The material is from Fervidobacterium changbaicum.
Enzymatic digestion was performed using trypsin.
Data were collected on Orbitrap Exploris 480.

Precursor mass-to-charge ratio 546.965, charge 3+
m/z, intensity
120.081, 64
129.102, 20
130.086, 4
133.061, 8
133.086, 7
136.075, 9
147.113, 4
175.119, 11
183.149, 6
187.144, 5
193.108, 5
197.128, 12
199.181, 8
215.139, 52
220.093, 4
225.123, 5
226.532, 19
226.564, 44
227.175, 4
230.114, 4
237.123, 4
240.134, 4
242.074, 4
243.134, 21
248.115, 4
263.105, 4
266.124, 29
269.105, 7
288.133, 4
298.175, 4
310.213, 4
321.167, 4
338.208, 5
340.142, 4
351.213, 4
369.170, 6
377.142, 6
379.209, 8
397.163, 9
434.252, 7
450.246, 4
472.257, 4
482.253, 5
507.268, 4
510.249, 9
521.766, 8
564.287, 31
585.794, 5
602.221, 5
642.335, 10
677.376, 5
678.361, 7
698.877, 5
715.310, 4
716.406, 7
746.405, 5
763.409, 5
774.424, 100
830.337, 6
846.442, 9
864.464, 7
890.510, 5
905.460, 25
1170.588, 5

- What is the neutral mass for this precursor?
  Multiplying (m/z − 1.00728) by 3 gives a neutral mass of 1637.873 Da.

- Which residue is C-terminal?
  It is arginine (R).

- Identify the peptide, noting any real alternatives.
  ELILGAHMPIGGGFAR (very likely)

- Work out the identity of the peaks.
  175.119: y1, 450.246: y4, 507.268: y5, 564.287: y6, 677.376: y7, 774.424: y8, 905.460: y9, 521.766: y10 2+, 1170.588: y12, 585.794: y12 2+, 642.335: y13 2+, 698.877: y14 2+, 243.134: b2, 379.209: y8-NH3 2+, 225.123: b2-H2O, 338.208: b3-H2O, 716.406: b7-H2O, 215.139: a2, 199.181: internal-LI-CO, 227.175: internal-LI, 266.124: internal-GAH, 269.105: internal-HM, 340.142: internal-AHM, 397.163: internal-GAHM, 120.081: F immonium

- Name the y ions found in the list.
  y1, y4, y5, y6, y7, y8, y9, y10, y12, y13 and y14.

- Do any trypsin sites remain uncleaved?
  Missed cleavages: none.

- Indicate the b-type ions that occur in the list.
  b2.